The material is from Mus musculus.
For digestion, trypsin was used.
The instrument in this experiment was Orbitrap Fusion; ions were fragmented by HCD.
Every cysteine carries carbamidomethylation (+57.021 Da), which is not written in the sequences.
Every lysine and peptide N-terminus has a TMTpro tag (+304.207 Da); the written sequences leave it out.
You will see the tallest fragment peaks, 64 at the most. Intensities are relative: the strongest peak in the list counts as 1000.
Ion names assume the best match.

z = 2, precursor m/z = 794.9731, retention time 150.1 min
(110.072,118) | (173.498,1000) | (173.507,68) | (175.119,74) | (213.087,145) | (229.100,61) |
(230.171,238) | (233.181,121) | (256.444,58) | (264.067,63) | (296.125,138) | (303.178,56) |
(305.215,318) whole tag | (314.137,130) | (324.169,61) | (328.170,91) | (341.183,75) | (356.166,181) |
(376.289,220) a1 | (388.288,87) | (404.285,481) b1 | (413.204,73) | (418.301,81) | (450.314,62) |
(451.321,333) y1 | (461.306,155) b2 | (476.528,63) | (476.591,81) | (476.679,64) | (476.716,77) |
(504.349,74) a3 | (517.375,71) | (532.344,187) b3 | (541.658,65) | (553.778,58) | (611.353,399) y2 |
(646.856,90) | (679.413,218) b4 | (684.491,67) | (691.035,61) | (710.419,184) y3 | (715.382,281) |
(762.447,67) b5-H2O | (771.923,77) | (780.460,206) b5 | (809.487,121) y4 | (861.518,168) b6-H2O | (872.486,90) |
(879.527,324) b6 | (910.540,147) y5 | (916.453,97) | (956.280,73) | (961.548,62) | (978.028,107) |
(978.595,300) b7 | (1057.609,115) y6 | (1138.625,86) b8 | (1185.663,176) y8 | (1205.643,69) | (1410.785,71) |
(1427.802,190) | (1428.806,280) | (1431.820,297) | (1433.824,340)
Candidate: VGAFTVVCK (prob. 99%)
Calculated mass: 1587.9304 Da
Bond coverage: 8 of 8
From protein: Aspartate aminotransferase, mitochondrial (Got2, P05202)
Location: 288-296
Precursor neutral mass: 1587.932 Da